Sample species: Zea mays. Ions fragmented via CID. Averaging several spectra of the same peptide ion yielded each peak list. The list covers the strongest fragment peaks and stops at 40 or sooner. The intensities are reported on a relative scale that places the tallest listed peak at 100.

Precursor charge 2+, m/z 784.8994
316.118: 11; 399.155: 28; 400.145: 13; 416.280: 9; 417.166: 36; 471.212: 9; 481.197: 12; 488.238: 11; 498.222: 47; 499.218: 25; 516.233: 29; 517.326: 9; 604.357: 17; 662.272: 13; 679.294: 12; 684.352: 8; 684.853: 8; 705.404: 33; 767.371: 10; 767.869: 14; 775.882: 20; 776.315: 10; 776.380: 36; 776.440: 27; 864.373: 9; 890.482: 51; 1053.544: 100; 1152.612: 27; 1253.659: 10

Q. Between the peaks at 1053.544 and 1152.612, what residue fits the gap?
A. The spacing comes out at 99.068. That corresponds to valine (V), residue mass 99.068.

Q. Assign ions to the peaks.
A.
1053.544	y10
890.482	y9
498.222	b5-H2O
776.380	prec-NH3 2+
417.166	b4
705.404	y7
516.233	b5
399.155	b4-H2O
1152.612	y11
776.440	y8
499.218	b5-H2O iso1
775.882	prec-H2O 2+
604.357	y6
662.272	b6-NH3
400.145	b4-NH3
679.294	b6
316.118	b3
488.238	a5
1253.659	y12
776.315	b7-NH3
416.280	y4
517.326	y5
864.373	b8
684.853	y13 2+ iso1
684.352	y13 2+

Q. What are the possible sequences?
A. SNNTVYNATSTGIVK (confidence 99%)

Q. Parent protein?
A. Cytochrome f (petA, P46617), residues 201 to 215.

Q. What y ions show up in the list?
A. y4, y5, y6, y7, y8, y9, y10, y11, y12 and y13.

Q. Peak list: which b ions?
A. b3, b4, b5, b6 and b8.